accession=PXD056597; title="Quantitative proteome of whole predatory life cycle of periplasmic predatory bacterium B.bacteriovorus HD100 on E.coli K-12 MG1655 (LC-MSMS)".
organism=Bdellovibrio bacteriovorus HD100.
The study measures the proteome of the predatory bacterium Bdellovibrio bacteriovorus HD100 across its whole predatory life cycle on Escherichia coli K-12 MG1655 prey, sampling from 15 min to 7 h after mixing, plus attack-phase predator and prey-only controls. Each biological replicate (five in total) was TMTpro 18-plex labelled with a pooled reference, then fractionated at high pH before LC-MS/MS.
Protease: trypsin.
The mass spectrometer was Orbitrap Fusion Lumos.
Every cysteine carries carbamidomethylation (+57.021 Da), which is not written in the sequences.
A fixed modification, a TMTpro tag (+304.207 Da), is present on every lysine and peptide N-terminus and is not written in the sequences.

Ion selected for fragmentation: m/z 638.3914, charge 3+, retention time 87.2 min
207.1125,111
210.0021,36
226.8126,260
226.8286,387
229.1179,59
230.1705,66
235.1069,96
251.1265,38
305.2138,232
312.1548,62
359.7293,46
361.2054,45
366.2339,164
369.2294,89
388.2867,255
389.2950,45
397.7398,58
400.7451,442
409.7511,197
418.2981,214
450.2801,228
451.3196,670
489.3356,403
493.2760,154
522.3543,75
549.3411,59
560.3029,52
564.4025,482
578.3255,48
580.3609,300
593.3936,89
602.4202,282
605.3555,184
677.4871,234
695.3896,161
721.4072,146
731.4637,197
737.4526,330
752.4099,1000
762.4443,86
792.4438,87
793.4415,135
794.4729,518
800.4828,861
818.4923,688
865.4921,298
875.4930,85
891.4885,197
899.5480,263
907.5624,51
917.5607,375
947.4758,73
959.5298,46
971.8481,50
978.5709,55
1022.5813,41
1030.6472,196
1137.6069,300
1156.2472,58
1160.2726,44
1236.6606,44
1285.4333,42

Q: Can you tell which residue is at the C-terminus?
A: That is lysine (K).

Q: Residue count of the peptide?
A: The peptide is 12 residues long.

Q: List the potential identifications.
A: LYGVGIDDVLIK
Assignment confidence: 99%

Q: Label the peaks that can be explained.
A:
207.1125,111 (?)
210.0021,36 (?)
226.8126,260 (?)
226.8286,387 (?)
229.1179,59 (?)
230.1705,66 (?)
235.1069,96 (?)
251.1265,38 (?)
305.2138,232 (tag ion)
312.1548,62 (?)
359.7293,46 (?)
361.2054,45 (?)
366.2339,164 (?)
369.2294,89 (?)
388.2867,255 (?)
389.2950,45 (?)
397.7398,58 (?)
400.7451,442 (?)
409.7511,197 (?)
418.2981,214 (b1)
450.2801,228 (?)
451.3196,670 (y1)
489.3356,403 (?)
493.2760,154 (?)
522.3543,75 (?)
549.3411,59 (?)
560.3029,52 (?)
564.4025,482 (y2)
578.3255,48 (?)
580.3609,300 (?)
593.3936,89 (?)
602.4202,282 (?)
605.3555,184 (?)
677.4871,234 (y3)
695.3896,161 (?)
721.4072,146 (?)
731.4637,197 (?)
737.4526,330 (b4)
752.4099,1000 (?)
762.4443,86 (?)
792.4438,87 (?)
793.4415,135 (?)
794.4729,518 (b5)
800.4828,861 (?)
818.4923,688 (?)
865.4921,298 (?)
875.4930,85 (?)
891.4885,197 (?)
899.5480,263 (?)
907.5624,51 (b6)
917.5607,375 (?)
947.4758,73 (?)
959.5298,46 (?)
971.8481,50 (?)
978.5709,55 (?)
1022.5813,41 (b7)
1030.6472,196 (?)
1137.6069,300 (b8)
1156.2472,58 (?)
1160.2726,44 (?)
1236.6606,44 (?)
1285.4333,42 (?)

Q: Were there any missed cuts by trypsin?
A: Missed cleavages: none.

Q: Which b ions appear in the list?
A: b1, b4, b5, b6, b7 and b8.